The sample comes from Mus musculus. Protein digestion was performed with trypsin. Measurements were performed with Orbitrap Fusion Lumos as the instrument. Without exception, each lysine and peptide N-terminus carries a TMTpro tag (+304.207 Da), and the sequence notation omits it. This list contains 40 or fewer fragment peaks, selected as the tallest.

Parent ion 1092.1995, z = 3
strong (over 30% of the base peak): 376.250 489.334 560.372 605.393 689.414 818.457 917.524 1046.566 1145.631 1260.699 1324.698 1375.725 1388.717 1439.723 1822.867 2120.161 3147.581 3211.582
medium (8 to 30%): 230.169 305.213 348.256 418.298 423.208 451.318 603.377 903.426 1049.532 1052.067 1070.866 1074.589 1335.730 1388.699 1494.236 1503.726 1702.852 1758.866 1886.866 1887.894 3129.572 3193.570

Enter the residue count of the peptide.
A total of 24 residues.

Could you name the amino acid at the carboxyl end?
The residue is lysine (K).

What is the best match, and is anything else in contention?
ALAEEVEVQDGPNDDGEM(+15.99)FM(+15.99)RPGK - high

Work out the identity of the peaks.
451.318: y1
605.393: y3
1388.699: y9
1503.726: y10
376.250: b1
489.334: b2
560.372: b3
689.414: b4
818.457: b5
917.524: b6
1046.566: b7
1145.631: b8
1388.717: b10
1324.698: y9-CH4SO
1439.723: y10-CH4SO
1822.867: y14-CH4SO
348.256: a1
1070.866: prec-CH4SO+++
305.213: whole tag

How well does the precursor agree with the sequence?
Error in ppm: -0.4 (calculated m/z 1092.1999).